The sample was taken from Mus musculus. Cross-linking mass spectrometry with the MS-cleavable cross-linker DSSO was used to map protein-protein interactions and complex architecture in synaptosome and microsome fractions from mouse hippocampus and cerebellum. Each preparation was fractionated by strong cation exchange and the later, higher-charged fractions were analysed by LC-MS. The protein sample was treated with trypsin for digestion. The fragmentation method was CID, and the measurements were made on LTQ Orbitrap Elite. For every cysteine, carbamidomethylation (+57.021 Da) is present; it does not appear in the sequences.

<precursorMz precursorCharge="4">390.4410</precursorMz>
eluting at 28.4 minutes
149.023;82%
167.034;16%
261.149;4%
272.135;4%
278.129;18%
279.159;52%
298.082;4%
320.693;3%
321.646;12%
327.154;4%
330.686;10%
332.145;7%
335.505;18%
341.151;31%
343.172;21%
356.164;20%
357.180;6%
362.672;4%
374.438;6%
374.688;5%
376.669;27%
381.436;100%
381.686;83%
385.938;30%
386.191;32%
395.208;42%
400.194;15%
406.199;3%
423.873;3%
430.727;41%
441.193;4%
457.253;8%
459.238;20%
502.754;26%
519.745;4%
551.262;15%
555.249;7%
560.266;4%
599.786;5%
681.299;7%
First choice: N[+0.9840]RAPDSGAEVEREK
Reliability: firm, 99%
Modified residues: deamidation on N1 | Intensity explained: 48% | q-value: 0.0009 | Protein match: Microtubule-associated protein 1A (Map1a, Q9QYR6) | Location: 606-619
Annotated peaks: b2 272.14, b5²⁺ 278.13, b6²⁺ 321.65, y5²⁺ 330.69, y9³⁺ 335.51, b7-H2O²⁺ 341.15, b3 343.17, internal GAEV 357.18, b8-H2O²⁺ 376.67, precursor-H2O⁴⁺ 385.94, precursor-H2O⁴⁺ M+1 386.19, y6²⁺ 395.21, y11³⁺ 406.20, y7²⁺ 430.73, b9-H2O²⁺ 441.19, y8²⁺ 459.24, y9²⁺ 502.75, y10-H2O²⁺ 551.26, b5 555.25, y10²⁺ 560.27, y11-H2O²⁺ 599.79, b7-H2O 681.30